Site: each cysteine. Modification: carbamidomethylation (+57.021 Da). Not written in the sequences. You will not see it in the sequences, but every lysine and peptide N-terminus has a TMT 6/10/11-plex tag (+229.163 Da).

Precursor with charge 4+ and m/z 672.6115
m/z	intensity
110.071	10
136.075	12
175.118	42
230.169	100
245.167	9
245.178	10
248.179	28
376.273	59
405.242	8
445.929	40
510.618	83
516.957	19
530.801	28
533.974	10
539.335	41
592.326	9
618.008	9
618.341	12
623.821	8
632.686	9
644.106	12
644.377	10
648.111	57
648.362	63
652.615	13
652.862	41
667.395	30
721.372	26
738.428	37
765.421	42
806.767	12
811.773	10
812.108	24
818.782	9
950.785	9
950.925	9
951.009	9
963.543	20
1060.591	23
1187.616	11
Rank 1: TGGFEERKPS[+79.9663]PPQAGAYK
Confidence: 0.90
Elemental formula: C109[13C]12H191N27[15N]3O36P
Monoisotopic mass: 2686.4089 Da
Precursor error: +3.0 ppm
Intensity explained: 54%
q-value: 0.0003
Protein match: Parkin-co-regulated gene product (PACRG, B1B601)
Position in protein: 94-111
Organism: Chlamydomonas reinhardtii
Observed mass: 2686.417 Da
Assigned peaks: 136.075 [immonium Y] | 230.169 [cleaved tag] | 376.273 [y1] | 530.801 [y8^2+] | 539.335 [y2] | 592.326 [b4] | 648.111 [parent-H3PO4^4+] | 648.362 [parent-H3PO4^4+ isotope] | 667.395 [y4] | 721.372 [b5] | 738.428 [y5] | 765.421 [b10-H3PO4^2+] | 963.543 [y7] | 1060.591 [y8]

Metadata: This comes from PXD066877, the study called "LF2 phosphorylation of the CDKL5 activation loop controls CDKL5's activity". Sample species: Chlamydomonas reinhardtii. The study asks how the kinase CDKL5 (LF5) is activated by LF2 and how its loss changes cilia in Chlamydomonas. Purified flagella from wild type and lf5 mutant cells, along with CDKL5 mutant and rescued strains, were compared by TMT-labelled proteomics and phosphoproteomics. Each run holds a TMT mix of several strains. Sample details: method: TMT 6-plex, Q Exactive Plus. Protease used: trypsin. Dissociation method: HCD.